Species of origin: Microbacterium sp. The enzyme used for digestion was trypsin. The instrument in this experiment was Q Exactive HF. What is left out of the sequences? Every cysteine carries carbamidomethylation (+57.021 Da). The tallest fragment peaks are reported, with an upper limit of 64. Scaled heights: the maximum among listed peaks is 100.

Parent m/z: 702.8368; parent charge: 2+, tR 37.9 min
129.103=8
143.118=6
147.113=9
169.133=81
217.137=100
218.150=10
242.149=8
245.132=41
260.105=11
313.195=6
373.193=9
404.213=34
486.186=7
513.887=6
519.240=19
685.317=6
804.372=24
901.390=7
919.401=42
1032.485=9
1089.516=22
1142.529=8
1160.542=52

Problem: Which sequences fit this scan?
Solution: IMAGLDTPSN[Deamidated]GEAK
ID confidence: 0.99

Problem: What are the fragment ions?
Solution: 147.113 [y1] | 218.150 [y2] | 404.213 [y4] | 519.240 [y5] | 804.372 [y8] | 919.401 [y9] | 1032.485 [y10] | 1089.516 [y11] | 1160.542 [y12] | 245.132 [b2] | 373.193 [b4] | 129.103 [y1-H2O] | 685.317 [y7-H2O] | 901.390 [y9-H2O] | 1142.529 [y12-H2O] | 217.137 [a2] | 242.149 [int(AGL)] | 260.105 [int(MAG)] | 486.186 [int(PSN[Deamidated]GE)]

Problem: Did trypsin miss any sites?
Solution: Count: 0.

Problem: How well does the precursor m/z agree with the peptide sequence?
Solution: m/z calculated: 702.8374. Resulting error: -0.9 ppm.

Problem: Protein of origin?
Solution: Energy-dependent translational throttle protein EttA (ettA, A0ACD4B1E5, Microbacterium maritypicum), residues 50 to 63.